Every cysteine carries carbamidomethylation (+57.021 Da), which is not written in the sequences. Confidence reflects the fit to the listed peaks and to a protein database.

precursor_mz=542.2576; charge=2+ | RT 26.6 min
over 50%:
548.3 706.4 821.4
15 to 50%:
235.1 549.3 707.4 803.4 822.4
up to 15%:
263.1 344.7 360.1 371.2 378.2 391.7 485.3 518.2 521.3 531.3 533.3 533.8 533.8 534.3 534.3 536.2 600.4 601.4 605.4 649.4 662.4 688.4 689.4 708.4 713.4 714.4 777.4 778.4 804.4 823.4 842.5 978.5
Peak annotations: 821.4 -> y7+, 706.4 -> y6+, 548.3 -> y4+, 822.4 -> y7+ iso1, 235.1 -> a2+, 707.4 -> y6+ iso1, 803.4 -> y7-H2O+, 549.3 -> y4+ iso1, 649.4 -> y5+, 688.4 -> y6-H2O+, 378.2 -> b3+, 263.1 -> b2+, 360.1 -> b3-H2O+, 531.3 -> y4-NH3+, 536.2 -> b5+, 533.3 -> parent-H2O++, 518.2 -> b5-H2O+, 605.4 -> a6+
Suggested sequence: DFDGTPRLY
Probability correct: 0.99
Calculated monoisotopic mass: 1082.5033 Da
Matched intensity: 82%
Bonds covered: 4 of 8
Organism: Homo sapiens
Precursor neutral mass: 1082.501 Da
Order taken from the database: D1-F2, P6-Y9

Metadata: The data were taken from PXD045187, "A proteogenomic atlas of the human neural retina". Sample source (organism): Homo sapiens. Experimental condition: material: neural retina; clinical group: healthy (no visual impairment). The proteins had been digested by chymotrypsin. The mass spectrometer used for acquisition was timsTOF Pro 2. Fragment masses are of low resolution, good to about 0.5 m/z.